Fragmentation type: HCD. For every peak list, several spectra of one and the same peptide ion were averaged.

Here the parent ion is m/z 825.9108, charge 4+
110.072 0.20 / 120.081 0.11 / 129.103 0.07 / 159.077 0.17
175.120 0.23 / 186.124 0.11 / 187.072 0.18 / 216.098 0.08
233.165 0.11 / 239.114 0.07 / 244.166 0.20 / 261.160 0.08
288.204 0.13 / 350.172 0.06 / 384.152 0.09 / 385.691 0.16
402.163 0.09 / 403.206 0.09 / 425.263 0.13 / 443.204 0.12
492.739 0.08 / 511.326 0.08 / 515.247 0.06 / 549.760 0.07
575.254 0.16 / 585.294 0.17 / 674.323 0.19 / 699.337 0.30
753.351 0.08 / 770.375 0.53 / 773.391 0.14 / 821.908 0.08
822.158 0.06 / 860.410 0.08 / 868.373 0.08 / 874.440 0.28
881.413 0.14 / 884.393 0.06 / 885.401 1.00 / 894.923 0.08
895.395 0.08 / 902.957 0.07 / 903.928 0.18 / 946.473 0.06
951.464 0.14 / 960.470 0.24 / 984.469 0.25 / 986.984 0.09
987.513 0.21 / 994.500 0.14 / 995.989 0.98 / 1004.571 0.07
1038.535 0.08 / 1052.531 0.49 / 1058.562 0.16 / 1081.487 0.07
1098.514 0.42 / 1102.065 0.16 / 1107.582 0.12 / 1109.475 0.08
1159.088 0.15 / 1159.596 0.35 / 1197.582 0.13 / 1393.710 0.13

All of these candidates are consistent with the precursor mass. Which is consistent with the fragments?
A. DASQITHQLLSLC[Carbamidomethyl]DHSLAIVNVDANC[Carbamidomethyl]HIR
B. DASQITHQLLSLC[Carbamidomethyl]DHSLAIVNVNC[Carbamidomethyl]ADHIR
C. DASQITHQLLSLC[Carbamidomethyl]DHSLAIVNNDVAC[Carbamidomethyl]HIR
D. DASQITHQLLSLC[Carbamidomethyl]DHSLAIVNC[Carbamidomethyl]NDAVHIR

Option: A; peptide: DASQITHQLLSLC[Carbamidomethyl]DHSLAIVNVDANC[Carbamidomethyl]HIR. The b and y ions that match come to 30 for A, 25 for B, 24 for C and 23 for D.

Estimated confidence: 0.99
Fragment matches: 885.401 = y7, 995.989 = b18^2+, 770.375 = y6, 1052.531 = b19^2+, 1098.514 = y9, 1159.596 = b21^2+ iso1, 699.337 = y5, 984.469 = y8, 960.470 = b17^2+, 175.120 = y1, 110.072 = immonium H, 903.928 = b16^2+, 187.072 = b2, 585.294 = y4, 159.077 = a2, 385.691 = y6^2+, 1102.065 = b20^2+, 1159.088 = b21^2+, 951.464 = b17-H2O^2+, 994.500 = b9, 881.413 = b8, 1393.710 = y24^2+, 288.204 = y2, 1197.582 = y10, 425.263 = y3, 1107.582 = b10, 443.204 = y7^2+, 384.152 = b4-H2O, 402.163 = b4, 986.984 = b18-H2O^2+, 860.410 = b15^2+, 868.373 = y7-NH3, 753.351 = b7, 492.739 = y8^2+, 216.098 = internal SQ, 894.923 = b16-H2O^2+, 549.760 = y9^2+, 239.114 = internal TH, 1081.487 = y9-NH3, 350.172 = y5^2+, 515.247 = b5